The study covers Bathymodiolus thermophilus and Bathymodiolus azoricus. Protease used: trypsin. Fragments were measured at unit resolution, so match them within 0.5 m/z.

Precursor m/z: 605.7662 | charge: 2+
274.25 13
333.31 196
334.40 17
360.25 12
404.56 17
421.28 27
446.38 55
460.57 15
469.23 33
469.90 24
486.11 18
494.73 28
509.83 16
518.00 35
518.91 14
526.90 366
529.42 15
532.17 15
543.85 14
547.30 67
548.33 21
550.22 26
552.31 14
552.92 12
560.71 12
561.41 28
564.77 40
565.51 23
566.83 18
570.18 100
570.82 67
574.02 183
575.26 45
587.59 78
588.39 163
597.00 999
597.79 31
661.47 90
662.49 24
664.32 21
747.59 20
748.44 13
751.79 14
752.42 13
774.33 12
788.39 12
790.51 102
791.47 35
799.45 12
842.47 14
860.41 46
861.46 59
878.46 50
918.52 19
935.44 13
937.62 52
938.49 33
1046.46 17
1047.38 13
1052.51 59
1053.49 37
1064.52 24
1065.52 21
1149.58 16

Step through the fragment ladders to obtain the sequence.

Precursor m/z = 605.7662, charge = 2+, neutral mass = 1209.518 Da.

Starting from water plus a proton (19.018), the y series reads from the C-terminus:
y(n) 333.31: +314.29 = a gap that may be K/Q + W (this step gives no order)
y(n) 446.38: +113.07 = L/I
y(n) 547.30: +100.92 = T
y(n) 661.47: +114.17 = N
y(n) 790.51: +129.04 = E
y(n) 937.62: +147.11 = tentatively F, or M(+15.99)
y(n) 1052.51: +114.89 = D
Remainder from the last y ion to MH+: 158.02 = a gap that may be A + S, or G + T (this step gives no order)

b-ion series, N-terminus onward, starting at 1.007 (a proton):
b(n) 421.28: +420.27 = a gap of unknown composition
b(n) 550.22: +128.94 = E
b(n) 664.32: +114.10 = N
b(n) 878.46: +214.14 = a gap that may be D + V, or L/I + T (this step gives no order)
b(n) 1064.52: +186.06 = a gap that may be W, or A + D, or E + G, or S + V (this step gives no order)
From the final b ion to the full peptide (MH+, water subtracted): 127.99 = K/Q

Combined: [158.02 Da]D[147.11 Da]ENTL[186.06 Da](K/Q). These steps give only the mass of each gap. Read L as L or I.

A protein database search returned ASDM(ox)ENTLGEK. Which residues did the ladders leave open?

AS accounts for the 158.02 gap (calc. 158.069).
M(ox) accounts for the 147.11 gap (calc. 147.035).
GE accounts for the 186.06 gap (calc. 186.064).
The whole peptide comes to 1209.518 Da, against 1209.518 measured.

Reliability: near certain, 99%
Peak identities: precursor-18^2+ at 597.00 | y9^2+ at 526.90 | y3 at 333.31 | y7 at 790.51 | y10^2+ at 570.18 | y6 at 661.47 | y5 at 547.30 | y9 at 1052.51 | b8-17 at 861.46 | y4 at 446.38 | y8 at 937.62 | b8 at 878.46 | b8-18 at 860.41 | y9 iso1 at 1053.49 | y7 iso1 at 791.47 | y8^2+ at 469.23 | y8 iso1 at 938.49 | b4 at 421.28 | b5 at 550.22 | y6 iso1 at 662.49 | b10 at 1064.52 | y5 iso1 at 548.33 | b6 at 664.32